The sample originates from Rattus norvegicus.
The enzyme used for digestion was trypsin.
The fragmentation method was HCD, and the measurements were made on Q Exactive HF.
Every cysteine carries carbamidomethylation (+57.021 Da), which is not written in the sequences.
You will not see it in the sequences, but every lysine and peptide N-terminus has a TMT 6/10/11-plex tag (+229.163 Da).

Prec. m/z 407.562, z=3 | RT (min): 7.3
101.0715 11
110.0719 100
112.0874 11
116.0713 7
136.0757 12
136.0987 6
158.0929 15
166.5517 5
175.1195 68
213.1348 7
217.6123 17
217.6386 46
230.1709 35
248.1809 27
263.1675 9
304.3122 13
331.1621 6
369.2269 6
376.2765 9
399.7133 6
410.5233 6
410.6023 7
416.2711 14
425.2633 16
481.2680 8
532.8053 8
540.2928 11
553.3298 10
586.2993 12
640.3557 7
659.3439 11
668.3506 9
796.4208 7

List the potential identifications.
VSHQDHLR (98%)

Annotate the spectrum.
101.0715 = imm(Q), 110.0719 = imm(H), 112.0874 = imm(R-17), 158.0929 = y1-17, 175.1195 = y1, 213.1348 = y3^2, 230.1709 = whole tag, 416.2711 = b2, 425.2633 = y3, 540.2928 = y4, 553.3298 = b3, 668.3506 = y5, 796.4208 = b5

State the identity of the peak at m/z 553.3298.
That's b3 at m/z 553.3298, in other words the first 3 residues (VSH), charge 1+.

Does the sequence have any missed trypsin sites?
None were missed.

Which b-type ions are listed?
b2, b3 and b5.